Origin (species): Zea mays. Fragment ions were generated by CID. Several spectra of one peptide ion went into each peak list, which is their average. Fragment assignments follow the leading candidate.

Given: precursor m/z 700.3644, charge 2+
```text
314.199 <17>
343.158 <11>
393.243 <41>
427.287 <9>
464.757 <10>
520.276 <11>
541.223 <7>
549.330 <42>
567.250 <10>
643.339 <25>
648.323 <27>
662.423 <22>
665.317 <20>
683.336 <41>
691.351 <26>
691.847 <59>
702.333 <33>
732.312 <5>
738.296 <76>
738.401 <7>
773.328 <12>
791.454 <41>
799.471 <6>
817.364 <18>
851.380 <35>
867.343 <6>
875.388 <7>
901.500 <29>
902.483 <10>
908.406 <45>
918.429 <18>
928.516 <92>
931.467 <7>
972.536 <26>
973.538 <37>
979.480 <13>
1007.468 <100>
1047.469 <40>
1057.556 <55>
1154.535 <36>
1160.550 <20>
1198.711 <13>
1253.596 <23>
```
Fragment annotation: 393.24 -> y3, 549.33 -> y5, 662.42 -> y6, 791.45 -> y7, 928.52 -> y8, 464.76 -> y8++, 1057.56 -> y9, 343.16 -> b3, 738.30 -> b6, 851.38 -> b7, 908.41 -> b8, 1007.47 -> b9, 1154.54 -> b10, 1253.60 -> b11, 520.28 -> y9-H2O++, 979.48 -> a9, 691.35 -> p-H2O++, 691.85 -> p-NH3++
Rank 1: DNIEHEIGVFVK
ID confidence: 0.99
Mods: none; Monoisotopic mass: 1398.7143 Da; Intensity explained: 62%; Cleavages seen: 9 of 11; Residues the ladder does not order: D1-I3